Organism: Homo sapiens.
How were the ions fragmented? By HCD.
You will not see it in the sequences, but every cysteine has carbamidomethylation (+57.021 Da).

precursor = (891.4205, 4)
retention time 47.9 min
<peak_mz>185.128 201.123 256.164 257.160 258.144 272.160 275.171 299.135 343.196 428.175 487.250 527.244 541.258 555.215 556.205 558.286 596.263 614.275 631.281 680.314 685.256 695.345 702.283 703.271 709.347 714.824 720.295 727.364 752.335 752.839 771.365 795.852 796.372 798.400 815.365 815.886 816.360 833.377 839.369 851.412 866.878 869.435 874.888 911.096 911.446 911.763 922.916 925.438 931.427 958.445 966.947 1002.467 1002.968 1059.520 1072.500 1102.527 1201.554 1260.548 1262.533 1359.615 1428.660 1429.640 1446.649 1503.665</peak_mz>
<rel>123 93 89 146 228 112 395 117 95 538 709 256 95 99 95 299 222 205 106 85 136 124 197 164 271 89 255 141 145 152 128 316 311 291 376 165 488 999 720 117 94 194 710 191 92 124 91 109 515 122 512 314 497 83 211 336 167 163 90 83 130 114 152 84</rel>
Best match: ESGQNGFIPSNEVSLAAIASSSNTEFETHAPDQK (confident, 99%)
Formula: C151H232N42O58; Calculated mass: 3561.6496 Da; Intensity explained: 74%; Backbone bonds with an ion: 19 of 33; Species: Homo sapiens; Observed mass: 3561.653 Da; Residues the ladder does not order: E1-F7, P9-E12, S22-T24, E27-T28, P31-D32, Q33-K34
Interpreted peaks:
internal LA	185.13
internal SL	201.12
internal LAA	256.16
y2-H2O+	257.16
y2-NH3+	258.14
internal SLA	272.16
y2+	275.17
internal PSN	299.14
internal SLAA	343.20
internal PSNE	428.18
y4+	487.25
internal PSNEV	527.24
y5-NH3+	541.26
b6-H2O+	555.22
y5+	558.29
internal PSNEVS	614.28
y6+	695.35
b7-H2O+	702.28
b7-NH3+	703.27
b7+	720.30
y13++	752.34
y13++ 13C	752.84
y14++	795.85
b8-H2O+	815.37
b8+	833.38
y15++	839.37
y16++	874.89
y17-NH3++	922.92
y8+	925.44
y17++	931.43
y18++	966.95
y19++	1002.47
y19++ 13C	1002.97
y9+	1072.50
y21++	1102.53
y10+	1201.55
b12+	1260.55
b13+	1359.62
b14+	1446.65
y13+	1503.67